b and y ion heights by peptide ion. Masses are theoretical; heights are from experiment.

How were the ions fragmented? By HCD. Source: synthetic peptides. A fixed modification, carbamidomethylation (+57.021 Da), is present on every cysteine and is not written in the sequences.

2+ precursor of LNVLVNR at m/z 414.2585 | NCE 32
175.119	100	y1
228.134	73	b2
289.162	18	y2
327.203	9	b3
388.230	71	y3
501.314	92	y4
600.383	78	y5
714.426	54	y6

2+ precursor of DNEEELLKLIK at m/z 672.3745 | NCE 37
147.113	72	y1
230.077	100	b2
260.197	41	y2
359.120	37	b3
364.276	2	y6²⁺
373.281	38	y3
488.162	13	b4
501.376	47	y4
614.460	37	y5
617.205	20	b5
727.544	35	y6
730.289	21	b6
843.373	10	b7
856.587	38	y7
985.629	36	y8
1084.552	16	b9
1114.672	15	y9
1197.636	3	b10

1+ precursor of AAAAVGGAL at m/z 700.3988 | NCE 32
132.102	3	y1
143.081	7	b2
203.139	6	y2
214.119	46	b3
260.160	4	y3
285.156	100	b4
317.182	10	y4
384.224	14	b5
416.250	14	y5
441.246	5	b6
487.287	3	y6
498.267	13	b7
558.325	2	y7
569.304	6	b8